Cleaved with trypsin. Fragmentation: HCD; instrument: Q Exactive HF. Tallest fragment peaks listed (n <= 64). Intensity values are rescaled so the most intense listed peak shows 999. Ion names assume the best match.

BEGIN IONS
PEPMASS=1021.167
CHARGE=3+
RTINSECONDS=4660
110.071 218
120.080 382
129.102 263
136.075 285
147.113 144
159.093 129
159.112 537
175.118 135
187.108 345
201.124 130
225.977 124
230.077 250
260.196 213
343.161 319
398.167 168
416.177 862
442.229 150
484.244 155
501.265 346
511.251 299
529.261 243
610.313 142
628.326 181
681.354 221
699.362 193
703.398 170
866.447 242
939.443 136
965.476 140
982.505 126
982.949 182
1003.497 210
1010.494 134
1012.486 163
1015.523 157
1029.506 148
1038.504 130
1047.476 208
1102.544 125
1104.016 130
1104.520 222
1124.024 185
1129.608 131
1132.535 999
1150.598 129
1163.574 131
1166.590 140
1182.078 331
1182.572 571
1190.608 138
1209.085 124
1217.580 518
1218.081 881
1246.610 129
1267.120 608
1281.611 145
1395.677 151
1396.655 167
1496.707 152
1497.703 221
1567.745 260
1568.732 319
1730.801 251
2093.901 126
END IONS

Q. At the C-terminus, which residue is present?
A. K, that is, lysine.

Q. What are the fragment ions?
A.
y1 147.113
y2 260.196
y6 703.398
y7 866.447
y8 1029.506
y9 1166.590
y10 1281.611
y11 1395.677
y12 1496.707
y13 1567.745
y14 1730.801
y15 2+ 939.443
y16 2+ 982.949
y17 2+ 1047.476
y18 2+ 1104.016
y19 2+ 1132.535
y20 2+ 1182.078
y21 2+ 1217.580
y22 2+ 1267.120
b2 187.108
b4 416.177
b5 529.261
b6 628.326
b7 699.362
y1-H2O 129.102
y8-NH3 1012.486
y19-NH3 2+ 1124.024
y21-NH3 2+ 1209.085
b4-H2O 398.167
b5-H2O 511.251
b6-H2O 610.313
b7-H2O 681.354
a2 159.112
a5 501.265
ND internal 230.077
NDI internal 343.161
VNDI internal 442.229
imm. H 110.071
imm. F 120.080
imm. Y 136.075
y18 2+ isotope 1104.520
y20 2+ isotope 1182.572
y21 2+ isotope 1218.081
y12 isotope 1497.703

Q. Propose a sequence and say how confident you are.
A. SVNDIVAVGIESFYATNDHYYSNEILK, probability 0.99

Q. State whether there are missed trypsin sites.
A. Count: 0.